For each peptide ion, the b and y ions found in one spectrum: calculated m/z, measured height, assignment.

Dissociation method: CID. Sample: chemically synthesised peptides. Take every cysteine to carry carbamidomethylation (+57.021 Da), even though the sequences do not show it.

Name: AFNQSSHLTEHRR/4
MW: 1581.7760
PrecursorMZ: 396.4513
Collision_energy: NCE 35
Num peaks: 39
156.765 2 y(3)^3
166.114 1 y(2)^2
175.119 1 y(1)
219.113 7 b(2)
233.461 1 y(5)^3
234.643 5 y(3)^2
271.156 1 y(6)^3
299.164 1 y(4)^2
316.842 1 y(7)^3
331.220 1 y(2)
333.156 1 b(3)
345.853 1 y(8)^3
349.688 1 y(5)^2
374.864 4 y(9)^3
386.672 1 b(7)^2
406.230 1 y(6)^2
417.550 4 y(10)^3
443.214 1 b(8)^2
455.564 100 y(11)^3
461.214 1 b(4)
468.279 1 y(3)
470.229 1 b(12)^3
474.760 1 y(7)^2
493.738 2 b(9)^2
504.587 17 y(12)^3
518.276 1 y(8)^2
548.246 1 b(5)
558.259 1 b(10)^2
561.792 10 y(9)^2
597.322 1 y(4)
625.821 1 y(10)^2
626.789 1 b(11)^2
635.278 1 b(6)
682.843 1 y(11)^2
698.369 1 y(5)
756.377 1 y(12)^2
772.337 1 b(7)
885.421 1 b(8)
986.469 1 b(9)

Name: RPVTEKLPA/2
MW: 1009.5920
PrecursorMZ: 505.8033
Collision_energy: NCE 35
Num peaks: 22
187.108 55 y(2)
254.161 1 b(2)
279.168 1 y(5)^2
292.164 1 b(5)^2
300.192 9 y(3)
329.692 1 y(6)^2
353.230 1 b(3)
356.211 1 b(6)^2
379.226 1 y(7)^2
412.753 12 b(7)^2
427.753 4 y(8)^2
428.287 4 y(4)
454.277 1 b(4)
461.279 16 b(8)^2
557.329 1 y(5)
583.320 3 b(5)
658.377 1 y(6)
711.415 19 b(6)
757.445 1 y(7)
824.499 100 b(7)
854.498 1 y(8)
921.552 1 b(8)

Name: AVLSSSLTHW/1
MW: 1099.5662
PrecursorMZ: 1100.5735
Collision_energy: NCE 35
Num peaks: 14
342.156 22 y(2)
371.229 2 b(4)
443.204 26 y(3)
458.261 2 b(5)
545.293 3 b(6)
556.288 10 y(4)
643.320 13 y(5)
658.377 6 b(7)
730.352 16 y(6)
759.425 18 b(8)
817.384 22 y(7)
896.484 100 b(9)
930.468 29 y(8)
1029.536 2 y(9)

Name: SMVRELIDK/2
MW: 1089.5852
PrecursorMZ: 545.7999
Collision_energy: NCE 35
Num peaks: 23
219.080 5 b(2)
237.628 1 b(4)^2
262.140 36 y(2)
302.150 1 b(5)^2
309.179 1 y(5)^2
318.148 1 b(3)
358.692 1 b(6)^2
375.224 11 y(3)
387.229 3 y(6)^2
415.234 2 b(7)^2
436.764 9 y(7)^2
472.747 1 b(8)^2
474.249 6 b(4)
488.308 12 y(4)
502.284 4 y(8)^2
603.292 14 b(5)
617.350 5 y(5)
716.376 33 b(6)
773.452 6 y(6)
829.460 100 b(7)
872.520 10 y(7)
944.487 93 b(8)
1003.560 1 y(8)